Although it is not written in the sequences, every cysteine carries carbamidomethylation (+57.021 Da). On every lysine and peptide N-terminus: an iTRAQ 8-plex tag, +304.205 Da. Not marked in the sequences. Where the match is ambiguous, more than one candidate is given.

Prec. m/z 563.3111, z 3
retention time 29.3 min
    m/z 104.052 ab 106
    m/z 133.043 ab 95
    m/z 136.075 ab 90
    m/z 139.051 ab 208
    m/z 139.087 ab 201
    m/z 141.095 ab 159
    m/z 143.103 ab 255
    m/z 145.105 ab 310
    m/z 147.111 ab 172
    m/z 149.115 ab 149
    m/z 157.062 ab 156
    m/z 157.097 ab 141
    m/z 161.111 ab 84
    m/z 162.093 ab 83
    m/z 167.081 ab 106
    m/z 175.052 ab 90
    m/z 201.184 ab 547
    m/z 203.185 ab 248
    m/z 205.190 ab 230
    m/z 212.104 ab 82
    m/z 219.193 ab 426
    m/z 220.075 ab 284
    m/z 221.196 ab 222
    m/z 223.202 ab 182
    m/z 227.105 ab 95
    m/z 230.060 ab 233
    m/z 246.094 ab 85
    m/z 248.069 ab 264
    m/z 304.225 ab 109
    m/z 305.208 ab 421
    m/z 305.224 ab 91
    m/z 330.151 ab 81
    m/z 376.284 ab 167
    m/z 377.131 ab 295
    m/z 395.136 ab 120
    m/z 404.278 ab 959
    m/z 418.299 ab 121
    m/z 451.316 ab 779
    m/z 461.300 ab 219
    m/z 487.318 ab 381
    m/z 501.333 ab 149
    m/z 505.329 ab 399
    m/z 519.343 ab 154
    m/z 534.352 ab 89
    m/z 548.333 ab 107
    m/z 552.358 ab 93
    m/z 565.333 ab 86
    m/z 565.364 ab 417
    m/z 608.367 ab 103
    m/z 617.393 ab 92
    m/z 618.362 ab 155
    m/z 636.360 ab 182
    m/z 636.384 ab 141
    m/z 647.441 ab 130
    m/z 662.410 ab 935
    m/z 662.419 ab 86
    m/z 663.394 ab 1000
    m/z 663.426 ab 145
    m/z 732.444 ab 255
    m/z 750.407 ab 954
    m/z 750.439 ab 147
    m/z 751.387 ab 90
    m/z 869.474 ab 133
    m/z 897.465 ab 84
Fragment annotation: y1+ = 451.316 | y2+ = 565.364 | y3+ = 662.410 | b1+ = 404.278 | b2+ = 505.329 | b3+ = 636.360 | b4+ = 750.407 | b5+ = 897.465 | y2-NH3+ = 548.333 | b2-H2O+ = 487.318 | b3-H2O+ = 618.362 | a1+ = 376.284 | a3+ = 608.367 | a5+ = 869.474 | immonium M = 104.052 | tag ion = 305.208
Peptide matches:
1. VTMNFEPNK	secure, 99%
PTMs: only the fixed ones
Formula: C61[13C]14H122N18[15N]2O21S
Calculated monoisotopic mass: 1686.9225 Da
Matched intensity: 41%
Cleavages seen: 8 of 8
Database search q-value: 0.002
Species: Felis catus

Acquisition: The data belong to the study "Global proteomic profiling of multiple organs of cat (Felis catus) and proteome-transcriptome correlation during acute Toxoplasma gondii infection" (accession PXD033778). Species sampled: Felis catus. The proteins underwent trypsin digestion. Run on TripleTOF 5600.